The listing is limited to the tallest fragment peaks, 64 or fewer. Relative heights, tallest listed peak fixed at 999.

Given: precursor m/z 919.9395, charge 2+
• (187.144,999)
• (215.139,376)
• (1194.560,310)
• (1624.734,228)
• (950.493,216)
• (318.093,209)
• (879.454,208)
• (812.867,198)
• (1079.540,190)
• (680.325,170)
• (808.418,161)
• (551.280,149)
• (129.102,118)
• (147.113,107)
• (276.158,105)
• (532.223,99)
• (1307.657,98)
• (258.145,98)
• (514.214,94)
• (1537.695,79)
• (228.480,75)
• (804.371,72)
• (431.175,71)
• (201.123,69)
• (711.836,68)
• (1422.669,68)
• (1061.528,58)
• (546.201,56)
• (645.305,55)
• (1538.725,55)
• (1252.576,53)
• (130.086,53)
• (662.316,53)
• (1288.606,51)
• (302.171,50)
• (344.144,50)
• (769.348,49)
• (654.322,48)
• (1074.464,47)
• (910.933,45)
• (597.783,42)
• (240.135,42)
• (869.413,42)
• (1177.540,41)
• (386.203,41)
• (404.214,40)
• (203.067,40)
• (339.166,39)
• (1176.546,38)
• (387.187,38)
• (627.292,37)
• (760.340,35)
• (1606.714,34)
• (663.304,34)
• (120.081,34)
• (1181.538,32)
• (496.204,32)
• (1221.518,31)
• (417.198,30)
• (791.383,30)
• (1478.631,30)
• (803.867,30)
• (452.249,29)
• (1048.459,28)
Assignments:
187.144  a_2
215.139  b_2
1194.560  y_10
1624.734  y_14
950.493  y_8
318.093  internal SDD
879.454  y_7
812.867  y_14(2+)
1079.540  y_9
680.325  y_5
808.418  y_6
551.280  y_4
129.102  y_1-18
147.113  y_1
276.158  y_2
532.223  b_5
1307.657  y_11
258.145  y_2-18
514.214  b_5-18
1537.695  y_13
431.175  internal LSDD
201.123  internal LS
711.836  y_12(2+)
1422.669  y_12
1061.528  y_9-18
645.305  b_6
130.086  y_1-17
662.316  y_5-18
1288.606  b_12
302.171  b_3
344.144  internal DDL
769.348  y_13(2+)
654.322  y_11(2+)
910.933  p-18(2+)
597.783  y_10(2+)
869.413  y_15(2+)
1177.540  y_10-17
386.203  y_3-18
404.214  y_3
203.067  internal SD
1176.546  y_10-18
387.187  y_3-17
627.292  b_6-18
760.340  b_7
1606.714  y_14-18
663.304  y_5-17
120.081  imm F
417.198  b_4
791.383  y_6-17
803.867  y_14-18(2+)
Proposed peptide: TLSDDLDEAAKEFQEK
How sure: high, 99%
Not ruled out: nothing close
Molecular formula: C78H123N19O32
Monoisotopic mass: 1837.8582 Da
Mass error: +3.4 ppm
Intensity explained: 90%
Species: Homo sapiens
Neutral mass: 1837.864 Da
Residues the ladder does not order: none

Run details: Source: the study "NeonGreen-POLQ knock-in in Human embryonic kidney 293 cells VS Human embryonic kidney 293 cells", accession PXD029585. This one is from Homo sapiens. The sample: strain: HEK-293T; material: nuclear extract; extract: mNeonGreen-Trap immunoprecipitation. Protein digestion was performed with trypsin. Recorded with HCD fragmentation (instrument: Orbitrap Exploris 480).